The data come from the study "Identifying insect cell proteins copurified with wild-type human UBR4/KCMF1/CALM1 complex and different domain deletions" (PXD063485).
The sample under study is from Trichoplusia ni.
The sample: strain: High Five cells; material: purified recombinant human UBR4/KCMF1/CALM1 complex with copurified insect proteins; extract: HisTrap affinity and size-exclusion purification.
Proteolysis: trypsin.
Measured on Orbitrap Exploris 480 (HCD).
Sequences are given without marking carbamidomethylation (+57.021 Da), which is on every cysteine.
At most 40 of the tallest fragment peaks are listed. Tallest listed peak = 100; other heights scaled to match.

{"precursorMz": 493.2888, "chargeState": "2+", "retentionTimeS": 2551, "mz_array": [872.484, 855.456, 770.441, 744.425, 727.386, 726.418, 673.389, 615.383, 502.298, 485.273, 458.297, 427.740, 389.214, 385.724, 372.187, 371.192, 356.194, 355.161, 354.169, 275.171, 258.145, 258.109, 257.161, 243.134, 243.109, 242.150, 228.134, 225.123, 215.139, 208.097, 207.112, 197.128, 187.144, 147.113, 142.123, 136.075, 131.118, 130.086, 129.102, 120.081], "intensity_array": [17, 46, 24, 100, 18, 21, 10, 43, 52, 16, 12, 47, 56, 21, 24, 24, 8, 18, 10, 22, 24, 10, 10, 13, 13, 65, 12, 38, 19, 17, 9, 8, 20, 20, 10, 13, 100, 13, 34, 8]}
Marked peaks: y1 147.113, y2 275.171, y3 389.214, y4 502.298, y5 615.383, y6 744.425, y7 872.484, b2 242.150, b3 371.192, y1-H2O 129.102, y1-NH3 130.086, y2-H2O 257.161, y2-NH3 258.145, y3-NH3 372.187, y4-NH3 485.273, y6-H2O 726.418, y7-NH3 855.456, y7-H2O++ 427.740, b2-NH3 225.123, b3-NH3 354.169, int(EI-CO) 215.139, int(LN) 228.134, int(NQ) 243.109, int(EI) 243.134, int(QE) 258.109, int(LNQ) 356.194
Sequence: LQEILNQK (confidence 99%)
Modifications: none; Elemental formula: C43H76N12O14; Share of listed intensity explained: 72%; Cleavages seen: 7 of 7; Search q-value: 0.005; From protein: Cyclin-dependent kinase 12 (LOC113492083, A0A7E5VA88); Residues: 184-191; Species: Trichoplusia ni